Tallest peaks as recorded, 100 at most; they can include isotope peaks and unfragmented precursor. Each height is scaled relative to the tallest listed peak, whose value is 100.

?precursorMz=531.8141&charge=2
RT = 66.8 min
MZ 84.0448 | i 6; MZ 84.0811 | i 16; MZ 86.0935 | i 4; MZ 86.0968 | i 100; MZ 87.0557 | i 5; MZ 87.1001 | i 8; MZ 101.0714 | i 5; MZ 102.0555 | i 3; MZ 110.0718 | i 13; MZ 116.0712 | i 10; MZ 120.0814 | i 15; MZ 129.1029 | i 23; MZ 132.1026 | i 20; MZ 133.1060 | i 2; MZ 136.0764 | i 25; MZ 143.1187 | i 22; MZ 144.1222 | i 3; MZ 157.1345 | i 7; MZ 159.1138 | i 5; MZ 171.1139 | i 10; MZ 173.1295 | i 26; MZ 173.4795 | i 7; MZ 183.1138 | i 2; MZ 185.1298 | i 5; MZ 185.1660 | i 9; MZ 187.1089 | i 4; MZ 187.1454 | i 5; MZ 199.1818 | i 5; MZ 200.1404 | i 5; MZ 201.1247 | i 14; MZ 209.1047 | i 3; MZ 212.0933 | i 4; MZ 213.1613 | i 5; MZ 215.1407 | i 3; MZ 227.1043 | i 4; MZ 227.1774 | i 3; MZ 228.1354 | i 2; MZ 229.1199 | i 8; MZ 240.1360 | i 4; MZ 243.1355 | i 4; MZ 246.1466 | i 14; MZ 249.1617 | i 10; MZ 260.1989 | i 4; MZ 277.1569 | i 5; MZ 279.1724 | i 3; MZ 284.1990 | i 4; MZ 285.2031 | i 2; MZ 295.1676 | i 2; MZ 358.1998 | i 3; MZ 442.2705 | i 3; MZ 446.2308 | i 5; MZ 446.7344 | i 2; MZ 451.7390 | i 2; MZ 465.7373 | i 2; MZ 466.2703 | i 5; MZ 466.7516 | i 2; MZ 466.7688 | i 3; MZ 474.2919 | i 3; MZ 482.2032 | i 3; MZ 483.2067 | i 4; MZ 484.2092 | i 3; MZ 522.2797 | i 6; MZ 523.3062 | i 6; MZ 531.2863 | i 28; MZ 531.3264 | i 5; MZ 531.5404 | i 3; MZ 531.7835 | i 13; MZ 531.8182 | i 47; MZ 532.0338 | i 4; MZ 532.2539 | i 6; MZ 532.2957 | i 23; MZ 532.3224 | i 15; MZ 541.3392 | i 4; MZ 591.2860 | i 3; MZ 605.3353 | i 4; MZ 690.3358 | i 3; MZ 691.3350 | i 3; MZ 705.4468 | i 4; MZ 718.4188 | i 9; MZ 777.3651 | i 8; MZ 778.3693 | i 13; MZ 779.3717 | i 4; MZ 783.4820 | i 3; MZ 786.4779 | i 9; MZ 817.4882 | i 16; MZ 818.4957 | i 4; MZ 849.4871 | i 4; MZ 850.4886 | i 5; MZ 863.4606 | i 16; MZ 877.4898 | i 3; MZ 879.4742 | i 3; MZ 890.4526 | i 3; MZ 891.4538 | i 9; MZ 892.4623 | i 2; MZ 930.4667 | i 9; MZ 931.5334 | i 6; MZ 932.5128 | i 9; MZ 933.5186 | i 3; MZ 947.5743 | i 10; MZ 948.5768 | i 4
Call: YLKEALVNI
Match probability: 0.98
PTMs: none | Theoretical neutral mass: 1061.6121 Da | Matched intensity: 41% | Cleavages seen: 5 of 8 | Source protein: Exocyst complex component 2 (EXOC2, Q96KP1) | Precursor neutral mass: 1061.614 Da | Order not shown by the fragments: Y1-L2, K3-A5
Ions assigned:
mz,ion
84.04,imm(E-H2O)
84.08,imm(K-NH3)
86.10,imm(L/I)
87.06,imm(N)
87.10,imm(L/I) isotope
102.06,imm(E)
132.10,y1
133.11,y1 isotope
136.08,imm(Y)
228.14,y2-H2O
229.12,y2-NH3
246.15,y2
249.16,a2
277.16,b2
284.20,int. ALV
442.27,int. LKEA
466.27,b8^2
466.77,b8^2 isotope
523.31,precursor-NH3^2
531.82,precursor^2
605.34,b5
718.42,b6
786.48,y7
817.49,b7
818.50,b7 isotope
931.53,b8

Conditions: Organism: Homo sapiens. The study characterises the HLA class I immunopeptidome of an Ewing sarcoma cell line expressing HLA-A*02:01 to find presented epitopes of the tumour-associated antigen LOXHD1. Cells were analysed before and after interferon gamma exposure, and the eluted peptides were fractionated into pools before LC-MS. Recorded for this sample: run type: fraction series; strain: SK-N-MC expressing HLA-A*02:01; material: cells; health: Ewing sarcoma; treatment: interferon gamma; dose: 100 IU/mL; time: 24 h; extract: HLA class I peptides (bb7.2 immunoprecipitation); fraction: 3. The workflow contained no protease digestion step. The mass spectrometer used was Orbitrap Fusion, with HCD as the fragmentation method.